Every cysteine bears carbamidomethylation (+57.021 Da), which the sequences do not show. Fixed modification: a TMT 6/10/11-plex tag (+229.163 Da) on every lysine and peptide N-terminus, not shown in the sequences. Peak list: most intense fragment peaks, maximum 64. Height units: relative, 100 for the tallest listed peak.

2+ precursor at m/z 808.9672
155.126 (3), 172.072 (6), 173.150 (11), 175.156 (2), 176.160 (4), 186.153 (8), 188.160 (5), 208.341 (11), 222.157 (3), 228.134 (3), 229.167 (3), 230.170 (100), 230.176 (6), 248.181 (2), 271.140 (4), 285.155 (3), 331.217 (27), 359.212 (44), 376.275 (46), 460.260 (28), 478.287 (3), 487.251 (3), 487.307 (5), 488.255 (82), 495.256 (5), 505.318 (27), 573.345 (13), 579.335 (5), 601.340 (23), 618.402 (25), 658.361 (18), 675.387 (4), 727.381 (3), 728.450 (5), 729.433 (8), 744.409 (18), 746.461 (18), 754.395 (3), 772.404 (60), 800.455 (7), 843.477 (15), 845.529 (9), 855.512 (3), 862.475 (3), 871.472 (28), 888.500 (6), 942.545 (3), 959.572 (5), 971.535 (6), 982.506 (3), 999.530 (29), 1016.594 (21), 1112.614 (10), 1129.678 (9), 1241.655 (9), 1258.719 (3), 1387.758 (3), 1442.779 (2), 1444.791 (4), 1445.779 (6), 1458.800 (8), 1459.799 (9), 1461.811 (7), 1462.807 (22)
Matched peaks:
int GN: 172.072
int VQ: 228.134
cleaved tag: 230.170
int GNV: 271.140
int IGN: 285.155
a1: 331.217
b1: 359.212
y1: 376.275
a2: 460.260
y2-H2O: 487.307
b2: 488.255
y2: 505.318
a3: 573.345
b3: 601.340
y3: 618.402
b4: 658.361
y4-H2O: 728.450
y4-NH3: 729.433
a5: 744.409
y4: 746.461
b5-H2O: 754.395
b5: 772.404
precursor-NH3++: 800.455
a6: 843.477
y5: 845.529
b6: 871.472
y6-NH3: 942.545
y6: 959.572
a7: 971.535
b7-NH3: 982.506
b7: 999.530
y7: 1016.594
b8: 1112.614
y8: 1129.678
b9: 1241.655
y9: 1258.719
What it could be:
- EEIGNVQLEK (almost certain, 99%)
Modified residues: only the fixed ones | Formula: C65[13C]8H123N15[15N]2O23 | Calculated monoisotopic mass: 1615.9187 Da | Matched intensity: 82% | Backbone bonds with an ion: 9 of 9 | Source protein: Kinectin (KTN1, Q86UP2) | Position in protein: 843-852 | Protein's organism: Homo sapiens | Neutral mass: 1615.920 Da | Order taken from the database: none

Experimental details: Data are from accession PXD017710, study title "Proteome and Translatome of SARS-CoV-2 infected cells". The sample was taken from Homo sapiens. Sample details: run type: fraction series; material: cells; fraction: 3. The sample was digested using trypsin. Mass spectrometer Q Exactive HF, fragmentation HCD.